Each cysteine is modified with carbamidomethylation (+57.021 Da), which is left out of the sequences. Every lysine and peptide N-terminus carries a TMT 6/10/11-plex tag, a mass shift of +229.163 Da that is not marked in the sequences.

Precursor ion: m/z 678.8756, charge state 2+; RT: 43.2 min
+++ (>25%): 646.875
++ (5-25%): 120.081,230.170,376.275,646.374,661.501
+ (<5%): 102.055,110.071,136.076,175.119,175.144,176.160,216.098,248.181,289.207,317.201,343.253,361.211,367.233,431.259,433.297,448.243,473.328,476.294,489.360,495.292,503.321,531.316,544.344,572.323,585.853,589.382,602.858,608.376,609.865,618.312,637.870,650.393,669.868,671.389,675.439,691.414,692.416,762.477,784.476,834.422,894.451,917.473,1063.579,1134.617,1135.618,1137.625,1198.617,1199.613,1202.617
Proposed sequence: SMM(+15.99)SWLK (fairly high, 90%)
Modified residues: oxidation on M3
Chemical formula: C55[13C]8H103N11[15N]2O15S2
Calculated mass: 1355.7347 Da
Precursor mass error: +1.4 ppm
Explained intensity: 60%
Protein match: Ketol-acid reductoisomerase (NADP(+)) (ilvC, A0A6P1ZGI2)
Position in protein: 321-327
Observed mass: 1355.737 Da
Assigned peaks:
230.170,intact tag
289.207,a1
317.201,b1
376.275,y1
448.243,b2
489.360,y2
618.312,b4-CH4SO
646.875,precursor-CH4SO^2+
669.868,precursor-H2O^2+
675.439,y3
762.477,y4
917.473,b6-CH4SO

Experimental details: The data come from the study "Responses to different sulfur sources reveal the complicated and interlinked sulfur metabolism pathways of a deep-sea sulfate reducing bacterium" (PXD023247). Species sampled: Oceanidesulfovibrio marinus. The sample: run type: fraction series; strain: CS1; material: cells. Cleavage enzyme: trypsin. The spectra come from Q Exactive Plus, and fragmentation was by HCD.